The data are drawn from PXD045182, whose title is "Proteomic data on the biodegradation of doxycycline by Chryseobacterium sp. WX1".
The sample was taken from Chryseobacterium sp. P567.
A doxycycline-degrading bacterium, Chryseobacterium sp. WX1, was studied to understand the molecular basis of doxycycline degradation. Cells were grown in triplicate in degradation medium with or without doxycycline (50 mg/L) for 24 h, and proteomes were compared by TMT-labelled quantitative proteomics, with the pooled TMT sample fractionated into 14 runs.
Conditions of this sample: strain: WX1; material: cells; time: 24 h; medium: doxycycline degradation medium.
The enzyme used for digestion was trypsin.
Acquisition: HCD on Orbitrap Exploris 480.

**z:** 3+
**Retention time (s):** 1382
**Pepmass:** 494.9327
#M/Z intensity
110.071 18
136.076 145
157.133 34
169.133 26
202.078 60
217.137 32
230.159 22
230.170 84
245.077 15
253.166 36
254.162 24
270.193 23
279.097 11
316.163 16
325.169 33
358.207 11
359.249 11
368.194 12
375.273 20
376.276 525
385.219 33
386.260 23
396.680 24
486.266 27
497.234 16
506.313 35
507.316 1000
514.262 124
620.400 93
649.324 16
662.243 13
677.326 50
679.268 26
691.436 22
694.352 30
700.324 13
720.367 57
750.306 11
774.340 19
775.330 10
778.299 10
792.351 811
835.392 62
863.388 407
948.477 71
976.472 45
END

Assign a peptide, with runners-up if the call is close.
IRDEYDAIMK(+229.16)
Estimated confidence: 99%
Next best: none

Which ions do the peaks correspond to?
imm. Y 136.076
whole tag 230.170
DE internal 245.077
b2-NH3 253.166
y2 2+ 254.162
b2 270.193
YD internal 279.097
y1-NH3 359.249
b3-NH3 368.194
y1 376.276
b3 385.219
b6 2+ 396.680
a4 486.266
b4-NH3 497.234
y2 507.316
b4 514.262
y3 620.400
b5 677.326
y4 691.436
b6-H2O 774.340
b6-NH3 775.330
b6 792.351
a7 835.392
b7 863.388
a8 948.477
b8 976.472

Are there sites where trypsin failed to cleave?
No cut occurred after R2, so the count is 1.

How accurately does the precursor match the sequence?
Calc. m/z 494.9323, error +0.8 ppm.

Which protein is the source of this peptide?
DNA gyrase subunit A (gyrA, A0AAD0YRM2, Chryseobacterium indologenes), residues 441 to 450; it is shared, with other genes numbering 1.

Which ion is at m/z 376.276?
Identity of m/z 376.276: y1 - the last residue (K), charge 1+.